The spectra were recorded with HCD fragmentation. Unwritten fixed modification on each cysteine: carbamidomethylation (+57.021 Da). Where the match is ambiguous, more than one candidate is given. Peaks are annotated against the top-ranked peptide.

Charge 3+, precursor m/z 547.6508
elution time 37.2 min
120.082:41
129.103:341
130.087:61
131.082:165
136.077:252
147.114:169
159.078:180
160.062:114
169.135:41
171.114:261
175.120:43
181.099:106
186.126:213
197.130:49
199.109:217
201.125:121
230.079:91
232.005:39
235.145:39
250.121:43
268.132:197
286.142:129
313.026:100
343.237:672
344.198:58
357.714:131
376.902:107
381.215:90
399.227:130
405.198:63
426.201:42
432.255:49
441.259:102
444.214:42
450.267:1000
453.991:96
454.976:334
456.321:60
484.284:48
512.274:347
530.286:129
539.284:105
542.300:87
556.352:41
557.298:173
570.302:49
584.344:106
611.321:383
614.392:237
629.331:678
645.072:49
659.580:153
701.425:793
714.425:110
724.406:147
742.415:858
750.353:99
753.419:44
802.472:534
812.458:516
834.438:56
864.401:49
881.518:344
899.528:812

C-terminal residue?
Lysine (K).

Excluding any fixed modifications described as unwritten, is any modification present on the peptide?
No modification to report.

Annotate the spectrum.
147.11,y1+
343.24,y3+
456.32,y4+
614.39,y6+
701.43,y7+
802.47,y8+
899.53,y9+
450.27,y9++
159.08,b2+
344.20,b4+
542.30,b6+
629.33,b7+
742.42,b8+
129.10,y1-H2O+
130.09,y1-NH3+
881.52,y9-H2O+
441.26,y9-H2O++
611.32,b7-H2O+
724.41,b8-H2O+
131.08,a2+
714.43,a8+
169.14,int PV-CO
171.11,int PT-CO
181.10,int PT-H2O
186.13,int GK
197.13,int PV
199.11,int PT
201.13,int SI
268.13,int PTS-H2O
286.14,int PTS
399.23,int PTSI
444.21,int PTSSA
557.30,int PTSSAL

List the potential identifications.
SAGKPTSIPTSSALPVK, probability 99%

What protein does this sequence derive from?
Uncharacterized protein C1orf141 (C1orf141, Q5JVX7), residues 352 to 368.

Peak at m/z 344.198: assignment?
Ion b4+ is the peak at m/z 344.198: the first 4 residues (SAGK), charge 1+.

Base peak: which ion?
m/z: 450.267 | Ion: y9++ | Description: the last 9 residues (PTSSALPVK), charge 2+

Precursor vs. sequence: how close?
The calculated m/z is 547.6454, so the error is +9.8 ppm.